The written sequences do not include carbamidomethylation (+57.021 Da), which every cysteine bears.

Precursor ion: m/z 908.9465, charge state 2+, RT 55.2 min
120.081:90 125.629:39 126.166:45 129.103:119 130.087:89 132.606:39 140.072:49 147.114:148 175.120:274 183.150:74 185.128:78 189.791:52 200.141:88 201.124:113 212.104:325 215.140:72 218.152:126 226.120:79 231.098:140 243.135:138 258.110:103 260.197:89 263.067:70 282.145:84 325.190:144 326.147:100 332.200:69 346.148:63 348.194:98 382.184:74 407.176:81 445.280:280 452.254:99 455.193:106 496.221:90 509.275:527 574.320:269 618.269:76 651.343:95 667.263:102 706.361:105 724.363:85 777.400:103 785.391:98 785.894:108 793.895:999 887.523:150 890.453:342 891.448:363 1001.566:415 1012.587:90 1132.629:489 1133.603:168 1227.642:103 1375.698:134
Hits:
1. Q[Deamidated]TPNNEMNSLLENIAK [0.95]
Mods: deamidation on Q1 | Chemical formula: C75H125N21O29S | Mass error: +6.1 ppm | Explained intensity: 42% | Protein: Mediator of RNA polymerase II transcription subunit 12 (MED12, Q93074) | Position in protein: 1369-1384 | Species: Homo sapiens | Residues the ladder does not order: Q1-T2, P3-N4, N5-M7, S9-L11, N13-I14
Ion assignments: 129.103: y1-H2O, 130.087: y1-NH3, 147.114: y1, 200.141: y2-H2O, 201.124: y2-NH3, 218.152: y2, 231.098: b2, 326.147: internal PNN, 445.280: y4, 455.193: internal PNNE, 574.320: y5, 667.263: b6-H2O, 785.391: y14-NH3^2+, 785.894: y14-NH3^2+ M+1, 793.895: y14^2+, 887.523: y8, 1001.566: y9, 1375.698: y12

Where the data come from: Taxonomy: Homo sapiens. Proteolysis: trypsin. Fragmentation: HCD.